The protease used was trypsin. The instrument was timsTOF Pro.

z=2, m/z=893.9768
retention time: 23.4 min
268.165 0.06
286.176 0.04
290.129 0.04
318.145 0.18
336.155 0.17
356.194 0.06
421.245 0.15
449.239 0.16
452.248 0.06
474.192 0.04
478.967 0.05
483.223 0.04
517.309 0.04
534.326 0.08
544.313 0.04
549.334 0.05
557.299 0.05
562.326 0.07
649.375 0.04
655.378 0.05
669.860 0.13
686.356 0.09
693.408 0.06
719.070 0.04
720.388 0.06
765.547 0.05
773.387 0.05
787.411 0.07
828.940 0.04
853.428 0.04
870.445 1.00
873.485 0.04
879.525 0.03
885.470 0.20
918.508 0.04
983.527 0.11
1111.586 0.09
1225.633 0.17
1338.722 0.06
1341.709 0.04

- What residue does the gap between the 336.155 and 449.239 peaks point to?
  Gap of 113.084 observed, consistent with residue mass 113.084 for leucine or isoleucine (L/I).

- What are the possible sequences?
  1) YTAILNQIPSHSTSVR 99%

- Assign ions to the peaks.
  268.165 (TAI-18 internal), 286.176 (TAI internal), 318.145 (b(3)-18), 336.155 (b(3)), 356.194 (LNQ internal), 421.245 (a(4)), 449.239 (b(4)), 534.326 (a(5)), 544.313 (b(5)-18), 562.326 (b(5)), 669.860 (y(12)^2), 686.356 (y(6)), 773.387 (y(7)), 853.428 (y(8)-17), 870.445 (y(8)), 885.470 (parent-17^2), 983.527 (y(9)), 1111.586 (y(10)), 1225.633 (y(11)), 1338.722 (y(12))

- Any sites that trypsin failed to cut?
  None present.